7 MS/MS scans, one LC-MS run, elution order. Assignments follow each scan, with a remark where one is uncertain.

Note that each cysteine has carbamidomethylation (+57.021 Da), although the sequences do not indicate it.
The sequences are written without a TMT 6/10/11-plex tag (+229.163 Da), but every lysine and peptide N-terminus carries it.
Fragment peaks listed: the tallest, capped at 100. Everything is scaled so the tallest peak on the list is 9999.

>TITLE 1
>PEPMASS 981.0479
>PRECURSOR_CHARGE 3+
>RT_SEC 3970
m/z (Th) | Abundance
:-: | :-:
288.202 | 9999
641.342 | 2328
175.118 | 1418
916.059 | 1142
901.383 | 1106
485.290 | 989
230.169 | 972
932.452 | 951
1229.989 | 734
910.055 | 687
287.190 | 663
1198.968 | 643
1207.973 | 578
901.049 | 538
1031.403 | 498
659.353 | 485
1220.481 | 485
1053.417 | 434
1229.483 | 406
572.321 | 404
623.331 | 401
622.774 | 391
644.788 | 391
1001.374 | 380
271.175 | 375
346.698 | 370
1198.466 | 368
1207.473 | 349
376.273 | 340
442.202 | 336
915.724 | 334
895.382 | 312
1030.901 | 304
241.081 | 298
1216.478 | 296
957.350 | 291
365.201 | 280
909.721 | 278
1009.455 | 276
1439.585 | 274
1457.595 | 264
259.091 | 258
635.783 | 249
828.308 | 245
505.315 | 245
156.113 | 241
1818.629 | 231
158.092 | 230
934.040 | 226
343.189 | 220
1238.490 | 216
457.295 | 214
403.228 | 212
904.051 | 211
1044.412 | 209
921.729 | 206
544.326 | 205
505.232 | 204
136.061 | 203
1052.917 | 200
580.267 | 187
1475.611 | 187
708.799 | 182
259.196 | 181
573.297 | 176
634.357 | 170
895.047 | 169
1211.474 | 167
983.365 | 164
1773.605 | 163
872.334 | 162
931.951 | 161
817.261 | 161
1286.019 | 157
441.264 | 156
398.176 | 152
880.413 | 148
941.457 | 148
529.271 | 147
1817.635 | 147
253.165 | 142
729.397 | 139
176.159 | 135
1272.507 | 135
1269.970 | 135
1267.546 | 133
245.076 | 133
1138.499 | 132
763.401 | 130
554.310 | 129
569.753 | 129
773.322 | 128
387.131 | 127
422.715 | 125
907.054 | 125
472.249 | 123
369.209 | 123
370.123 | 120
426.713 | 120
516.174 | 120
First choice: GPTSS[Phospho]PCEEEGDEGEEDRTS[Phospho]DLR (80%); alternatively GPTSS[Phospho]PCEEEGDEGEEDRT[Phospho]SDLR (15%)
Peak assignments (best match):
y2+ 288.202
b5-H3PO4+ 641.342
y1+ 175.118
b3+ 485.290
cleaved tag 230.169
b1+ 287.190
y18-H3PO4++ isotope 1053.417
b4+ 572.321
y11-H3PO4++ 644.788
y2-NH3+ 271.175
internal EE-H2O 241.081
y6-H3PO4++ 365.201
b12-H3PO4+ 1457.595
internal EE 259.091
y1-NH3+ 158.092
a3+ 457.295
y3+ 403.228
a4+ 544.326
y18-H3PO4++ 1052.917
y10-H3PO4++ 580.267
a1+ 259.196
y5-H3PO4+ 573.297
y6-H3PO4+ 729.397
internal DE 245.076
b4-H2O+ 554.310
internal PCE 387.131
y7-H3PO4++ 422.715
y4-H3PO4+ 472.249
internal PCEE 516.174

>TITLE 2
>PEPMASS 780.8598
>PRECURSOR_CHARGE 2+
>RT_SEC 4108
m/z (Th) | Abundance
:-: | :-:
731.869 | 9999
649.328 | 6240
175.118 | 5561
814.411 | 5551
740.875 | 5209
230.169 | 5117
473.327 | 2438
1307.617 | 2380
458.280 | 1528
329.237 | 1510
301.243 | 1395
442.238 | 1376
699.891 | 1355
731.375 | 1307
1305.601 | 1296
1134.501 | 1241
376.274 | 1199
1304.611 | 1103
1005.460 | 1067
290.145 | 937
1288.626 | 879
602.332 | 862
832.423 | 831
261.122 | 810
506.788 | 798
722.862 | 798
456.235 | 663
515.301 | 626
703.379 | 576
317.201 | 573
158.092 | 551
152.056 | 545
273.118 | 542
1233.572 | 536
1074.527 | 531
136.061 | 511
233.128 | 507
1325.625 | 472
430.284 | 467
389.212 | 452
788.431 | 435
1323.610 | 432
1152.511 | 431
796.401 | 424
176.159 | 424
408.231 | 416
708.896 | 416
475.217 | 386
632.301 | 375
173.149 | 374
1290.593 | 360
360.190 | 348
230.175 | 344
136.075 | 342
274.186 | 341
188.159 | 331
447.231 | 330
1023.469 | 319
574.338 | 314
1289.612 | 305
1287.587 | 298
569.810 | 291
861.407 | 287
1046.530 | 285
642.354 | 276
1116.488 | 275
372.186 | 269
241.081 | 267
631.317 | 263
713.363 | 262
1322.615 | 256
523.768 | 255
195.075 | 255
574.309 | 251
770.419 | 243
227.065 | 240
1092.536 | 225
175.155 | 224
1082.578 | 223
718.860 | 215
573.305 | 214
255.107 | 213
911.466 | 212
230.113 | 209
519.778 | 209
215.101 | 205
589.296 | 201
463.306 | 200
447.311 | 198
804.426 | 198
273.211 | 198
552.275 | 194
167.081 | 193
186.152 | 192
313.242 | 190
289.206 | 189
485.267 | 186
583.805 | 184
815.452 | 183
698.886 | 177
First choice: VEGSET[Phospho]PYVDR (99%)
Mods: phosphorylation on T6
Mass error: -1.4 ppm
Stretches of unproven order: none
Peak assignments:
precursor-H3PO4++ 731.869
y5+ 649.328
y1+ 175.118
b6-H3PO4+ 814.411
cleaved tag 230.169
b2+ 458.280
b1+ 329.237
a1+ 301.243
b5+ 731.375
y10-H3PO4+ 1134.501
y9-H3PO4+ 1005.460
y2+ 290.145
b10-H3PO4+ 1288.626
b4+ 602.332
internal PY 261.122
b3+ 515.301
a5+ 703.379
y1-NH3+ 158.092
y2-NH3+ 273.118
b8-H3PO4+ 1074.527
internal PY-CO 233.128
a2+ 430.284
y3+ 389.212
internal PYVD 475.217
y5-NH3+ 632.301
internal PYV 360.190
imm Y 136.075
a4+ 574.338
y7-H3PO4+ 861.407
y3-NH3+ 372.186
y5-H2O+ 631.317
b5-H2O+ 713.363
b7-H3PO4+ 911.466
internal VD 215.101
y4+ 552.275

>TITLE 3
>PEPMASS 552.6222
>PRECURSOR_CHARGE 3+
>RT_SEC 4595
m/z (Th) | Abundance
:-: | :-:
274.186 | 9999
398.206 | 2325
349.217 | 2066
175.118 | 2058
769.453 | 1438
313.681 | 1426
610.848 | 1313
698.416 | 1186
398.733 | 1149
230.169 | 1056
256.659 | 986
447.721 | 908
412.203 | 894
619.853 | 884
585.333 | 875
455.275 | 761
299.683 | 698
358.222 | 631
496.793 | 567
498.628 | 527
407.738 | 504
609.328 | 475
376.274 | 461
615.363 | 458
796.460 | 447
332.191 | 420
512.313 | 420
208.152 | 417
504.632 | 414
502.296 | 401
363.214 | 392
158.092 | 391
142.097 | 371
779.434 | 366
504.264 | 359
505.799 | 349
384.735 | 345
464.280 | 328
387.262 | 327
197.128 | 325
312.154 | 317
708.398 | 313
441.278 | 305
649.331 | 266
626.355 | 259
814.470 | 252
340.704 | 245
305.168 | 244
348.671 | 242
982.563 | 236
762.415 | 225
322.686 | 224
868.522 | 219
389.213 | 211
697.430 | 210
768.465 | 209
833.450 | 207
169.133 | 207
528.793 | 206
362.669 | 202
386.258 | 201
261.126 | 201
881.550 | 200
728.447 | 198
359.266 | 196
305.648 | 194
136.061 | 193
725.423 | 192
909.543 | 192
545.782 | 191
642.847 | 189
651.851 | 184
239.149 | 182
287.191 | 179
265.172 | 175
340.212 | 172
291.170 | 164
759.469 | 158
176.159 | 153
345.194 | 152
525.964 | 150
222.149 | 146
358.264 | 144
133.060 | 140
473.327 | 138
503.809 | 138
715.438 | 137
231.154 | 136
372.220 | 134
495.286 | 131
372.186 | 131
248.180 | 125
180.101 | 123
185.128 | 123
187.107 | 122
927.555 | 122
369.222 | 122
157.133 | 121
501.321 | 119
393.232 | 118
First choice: RGS[Phospho]NVALM[Oxidation]LDVR (99%)
Mods: phosphorylation on S3 and oxidation on M8
Mass error: +1.1 ppm
Stretches of unproven order: R1-G2
Peak assignments:
y2+ 274.186
y1+ 175.118
y7-CH4SO+ 769.453
b4-H3PO4++ 313.681
y6-CH4SO+ 698.416
b6-H3PO4++ 398.733
cleaved tag 230.169
b3-H3PO4++ 256.659
b6++ 447.721
b5++ 412.203
b9-H3PO4++ 585.333
b7-H3PO4++ 455.275
b6-H3PO4+ 796.460
b3-H3PO4+ 512.313
y4+ 502.296
b5-H3PO4++ 363.214
y1-NH3+ 158.092
b7++ 504.264
y5+ 649.331
b4-H3PO4+ 626.355
y9-CH4SO+ 982.563
y6+ 762.415
y8-CH4SO+ 868.522
y3+ 389.213
y7+ 833.450
b8-H3PO4++ 528.793
b4++ 362.669
internal LM[Oxidation] 261.126
b3++ 305.648
b5-H3PO4+ 725.423
b7-H3PO4+ 909.543
b10-H3PO4++ 642.847
b2++ 222.149
y3-NH3+ 372.186
internal AL 185.128
internal AL-CO 157.133

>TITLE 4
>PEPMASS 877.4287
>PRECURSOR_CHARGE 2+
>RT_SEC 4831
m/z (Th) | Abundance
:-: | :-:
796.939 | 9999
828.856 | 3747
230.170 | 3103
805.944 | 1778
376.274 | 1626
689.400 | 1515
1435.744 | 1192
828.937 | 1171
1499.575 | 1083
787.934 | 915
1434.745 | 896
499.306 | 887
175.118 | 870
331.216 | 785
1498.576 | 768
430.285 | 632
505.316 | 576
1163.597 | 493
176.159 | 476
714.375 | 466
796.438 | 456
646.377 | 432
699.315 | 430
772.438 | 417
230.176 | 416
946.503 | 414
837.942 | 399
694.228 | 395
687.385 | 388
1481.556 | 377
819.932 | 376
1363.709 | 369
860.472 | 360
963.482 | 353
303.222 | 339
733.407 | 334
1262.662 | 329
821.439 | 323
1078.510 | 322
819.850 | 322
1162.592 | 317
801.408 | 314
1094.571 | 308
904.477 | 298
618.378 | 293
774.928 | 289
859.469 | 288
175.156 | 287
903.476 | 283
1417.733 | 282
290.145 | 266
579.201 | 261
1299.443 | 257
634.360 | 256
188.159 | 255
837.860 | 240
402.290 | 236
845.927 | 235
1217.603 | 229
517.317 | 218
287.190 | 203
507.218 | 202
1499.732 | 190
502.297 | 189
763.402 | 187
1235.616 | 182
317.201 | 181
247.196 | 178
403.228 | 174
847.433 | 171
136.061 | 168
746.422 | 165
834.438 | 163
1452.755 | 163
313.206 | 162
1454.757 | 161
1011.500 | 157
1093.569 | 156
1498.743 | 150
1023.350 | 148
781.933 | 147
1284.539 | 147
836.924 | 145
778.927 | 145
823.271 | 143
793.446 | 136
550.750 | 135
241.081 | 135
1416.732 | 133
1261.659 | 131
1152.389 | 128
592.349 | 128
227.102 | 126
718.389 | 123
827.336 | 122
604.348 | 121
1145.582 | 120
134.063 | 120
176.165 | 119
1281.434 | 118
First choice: TVSFS[Phospho]SM[Oxidation]PSEK (60%); alternatively TVSFSS[Phospho]M[Oxidation]PSEK (15%); alternatively TVS[Phospho]FSSM[Oxidation]PSEK (15%)
Peak assignments (best match):
cleaved tag 230.170
y1+ 376.274
y4+ 689.400
b3-H2O+ 499.306
b1+ 331.216
b2+ 430.285
y2+ 505.316
b4-H2O+ 646.377
y5-CH4SO+ 772.438
a1+ 303.222
b5-H3PO4+ 733.407
y6-CH4SO+ 859.469
a2+ 402.290
b3+ 517.317
y3+ 592.349

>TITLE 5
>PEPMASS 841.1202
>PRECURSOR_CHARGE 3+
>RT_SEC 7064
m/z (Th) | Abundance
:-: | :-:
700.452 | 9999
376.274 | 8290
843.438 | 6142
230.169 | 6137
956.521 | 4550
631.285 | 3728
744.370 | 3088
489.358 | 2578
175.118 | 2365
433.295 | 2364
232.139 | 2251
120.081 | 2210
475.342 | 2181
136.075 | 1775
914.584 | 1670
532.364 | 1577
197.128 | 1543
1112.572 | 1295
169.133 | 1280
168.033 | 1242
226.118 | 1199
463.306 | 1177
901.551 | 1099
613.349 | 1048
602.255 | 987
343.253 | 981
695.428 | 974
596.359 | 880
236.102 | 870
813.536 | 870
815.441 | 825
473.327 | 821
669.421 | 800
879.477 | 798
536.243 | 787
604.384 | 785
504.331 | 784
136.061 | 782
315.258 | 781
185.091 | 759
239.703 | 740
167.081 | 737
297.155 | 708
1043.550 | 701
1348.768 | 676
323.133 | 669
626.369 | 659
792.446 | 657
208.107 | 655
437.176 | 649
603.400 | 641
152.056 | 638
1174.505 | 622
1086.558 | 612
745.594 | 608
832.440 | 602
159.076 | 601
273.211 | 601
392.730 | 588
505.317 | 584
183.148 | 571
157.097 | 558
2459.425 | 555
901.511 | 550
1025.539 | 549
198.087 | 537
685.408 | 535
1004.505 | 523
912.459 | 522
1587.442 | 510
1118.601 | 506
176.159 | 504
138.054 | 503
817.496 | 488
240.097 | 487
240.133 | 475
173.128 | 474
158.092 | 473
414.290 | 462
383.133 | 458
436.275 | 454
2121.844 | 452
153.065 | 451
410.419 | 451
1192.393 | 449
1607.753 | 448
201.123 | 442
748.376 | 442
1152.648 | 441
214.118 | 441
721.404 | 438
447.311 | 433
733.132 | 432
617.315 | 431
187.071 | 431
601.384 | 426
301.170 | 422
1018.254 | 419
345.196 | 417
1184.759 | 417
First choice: DNGDLVLSS[Phospho]PSNVTLPQVK (75%); alternatively DNGDLVLSSPS[Phospho]NVTLPQVK (15%)
Peak assignments (best match):
y4+ 700.452
y1+ 376.274
b6+ 843.438
cleaved tag 230.169
b7+ 956.521
b4+ 631.285
b5+ 744.370
y2+ 475.342
y6+ 914.584
b9-H3PO4+ 1112.572
y5+ 813.536
a6+ 815.441
b8+ 1043.550
y3+ 603.400
b8-H2O+ 1025.539
b13+ 1607.753
b1+ 345.196

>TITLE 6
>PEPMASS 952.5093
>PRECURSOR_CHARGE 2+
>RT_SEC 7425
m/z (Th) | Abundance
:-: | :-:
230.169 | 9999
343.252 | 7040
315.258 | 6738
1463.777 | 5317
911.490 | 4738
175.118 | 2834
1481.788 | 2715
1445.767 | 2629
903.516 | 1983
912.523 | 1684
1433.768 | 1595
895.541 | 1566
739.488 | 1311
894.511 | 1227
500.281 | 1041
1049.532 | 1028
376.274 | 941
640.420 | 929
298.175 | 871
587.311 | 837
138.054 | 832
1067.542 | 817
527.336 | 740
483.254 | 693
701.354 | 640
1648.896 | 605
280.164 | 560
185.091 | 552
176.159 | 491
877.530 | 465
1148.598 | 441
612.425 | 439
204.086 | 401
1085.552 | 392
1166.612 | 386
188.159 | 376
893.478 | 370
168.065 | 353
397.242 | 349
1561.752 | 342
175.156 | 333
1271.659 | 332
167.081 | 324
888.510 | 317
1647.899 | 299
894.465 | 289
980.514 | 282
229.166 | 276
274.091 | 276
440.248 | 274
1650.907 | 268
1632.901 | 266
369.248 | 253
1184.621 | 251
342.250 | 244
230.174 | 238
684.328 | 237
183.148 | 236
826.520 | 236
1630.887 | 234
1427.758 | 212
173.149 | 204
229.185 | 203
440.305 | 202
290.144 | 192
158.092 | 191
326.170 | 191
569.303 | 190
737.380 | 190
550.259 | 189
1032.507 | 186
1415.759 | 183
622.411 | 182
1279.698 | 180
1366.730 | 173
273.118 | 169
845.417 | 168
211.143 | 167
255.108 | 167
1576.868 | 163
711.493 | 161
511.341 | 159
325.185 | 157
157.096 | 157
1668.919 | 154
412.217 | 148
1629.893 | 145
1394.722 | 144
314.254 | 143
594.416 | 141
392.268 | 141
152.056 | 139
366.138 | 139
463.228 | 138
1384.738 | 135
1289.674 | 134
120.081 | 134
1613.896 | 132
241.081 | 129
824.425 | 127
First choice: IPSIVSS[Phospho]PLNSPLDR (99%)
Mods: phosphorylation on S7
Mass error: +1.1 ppm
Stretches of unproven order: P8-L9, P12-L13
Peak assignments:
cleaved tag 230.169
b1+ 343.252
a1+ 315.258
y14-H3PO4+ 1463.777
y8+ 911.490
y1+ 175.118
precursor-H3PO4++ 903.516
b7-H3PO4+ 895.541
b5+ 739.488
y4+ 500.281
b4+ 640.420
internal PSI 298.175
y5+ 587.311
y10-H3PO4+ 1067.542
b3+ 527.336
y4-NH3+ 483.254
y6+ 701.354
internal PSI-H2O 280.164
internal PS 185.091
a4+ 612.425
y11-H3PO4+ 1166.612
y8-H2O+ 893.478
internal PSIV 397.242
y14+ 1561.752
internal PS-H2O 167.081
y8-NH3+ 894.465
y9-H3PO4+ 980.514
y6-NH3+ 684.328
internal PL-CO 183.148
b6+ 826.520
b2+ 440.305
y2+ 290.144
y1-NH3+ 158.092
internal PLD 326.170
y5-H2O+ 569.303
b4-H2O+ 622.411
y12-H3PO4+ 1279.698
y13-H3PO4+ 1366.730
y2-NH3+ 273.118
internal PL 211.143
a5+ 711.493
internal PLN 325.185
internal PS-CO 157.096
internal PLNS 412.217

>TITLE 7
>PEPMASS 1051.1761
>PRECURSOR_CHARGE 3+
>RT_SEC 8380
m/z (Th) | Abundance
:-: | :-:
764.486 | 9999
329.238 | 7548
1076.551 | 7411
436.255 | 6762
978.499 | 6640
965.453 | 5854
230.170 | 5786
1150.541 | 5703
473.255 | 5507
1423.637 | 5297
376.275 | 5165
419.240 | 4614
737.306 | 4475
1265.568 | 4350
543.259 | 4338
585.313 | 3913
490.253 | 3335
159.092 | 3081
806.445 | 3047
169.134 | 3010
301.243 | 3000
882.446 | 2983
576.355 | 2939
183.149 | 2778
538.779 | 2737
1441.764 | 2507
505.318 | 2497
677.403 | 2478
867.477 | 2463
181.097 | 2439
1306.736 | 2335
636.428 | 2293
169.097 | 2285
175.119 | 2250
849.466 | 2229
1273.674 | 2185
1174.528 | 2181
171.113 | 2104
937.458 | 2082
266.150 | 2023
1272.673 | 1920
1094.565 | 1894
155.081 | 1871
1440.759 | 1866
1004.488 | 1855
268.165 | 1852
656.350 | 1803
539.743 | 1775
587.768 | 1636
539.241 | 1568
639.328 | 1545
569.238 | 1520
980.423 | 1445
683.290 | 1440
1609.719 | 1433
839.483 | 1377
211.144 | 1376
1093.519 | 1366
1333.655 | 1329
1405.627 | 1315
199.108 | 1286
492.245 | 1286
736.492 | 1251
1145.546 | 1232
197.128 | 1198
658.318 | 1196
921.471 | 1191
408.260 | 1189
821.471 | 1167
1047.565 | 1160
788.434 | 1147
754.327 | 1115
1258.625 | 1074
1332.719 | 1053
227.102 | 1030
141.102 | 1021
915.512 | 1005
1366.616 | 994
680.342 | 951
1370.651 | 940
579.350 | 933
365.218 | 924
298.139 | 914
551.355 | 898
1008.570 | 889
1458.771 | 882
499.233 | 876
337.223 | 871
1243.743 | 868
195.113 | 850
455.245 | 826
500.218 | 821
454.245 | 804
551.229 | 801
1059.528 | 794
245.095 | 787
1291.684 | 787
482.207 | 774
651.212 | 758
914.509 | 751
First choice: SSS[Phospho]PSPLPTLGPLWGTNGDGDETAEK (75%); alternatively SS[Phospho]SPSPLPTLGPLWGTNGDGDETAEK (20%); alternatively SSSPS[Phospho]PLPTLGPLWGTNGDGDETAEK (5%)
Peak assignments (best match):
y7+ 978.499
b7+ 965.453
cleaved tag 230.170
y9+ 1150.541
b3-H3PO4+ 473.255
y1+ 376.275
b5-H2O+ 737.306
imm W 159.092
y5+ 806.445
y3+ 576.355
y2+ 505.318
y4+ 677.403
b7-H3PO4+ 867.477
a7+ 937.458
internal LGP 268.165
y8+ 1093.519
b11+ 1333.655
y12-NH3+ 1405.627
b9-H2O+ 1145.546
y6+ 921.471
y5-H2O+ 788.434
b10-H2O+ 1258.625
internal PLPTLG 579.350
internal GPLW 454.245

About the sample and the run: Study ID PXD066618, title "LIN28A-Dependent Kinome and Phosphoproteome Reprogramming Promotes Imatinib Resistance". The sample under study is from Homo sapiens. Recorded for this sample: material: cells; medium: IMDM with GlutaMAX and 10% fetal bovine serum; extract: pSer/pThr phosphopeptides (Ti4+-IMAC). Cleavage enzyme: trypsin. The instrument in this experiment was Q Exactive Plus; ions were fragmented by HCD.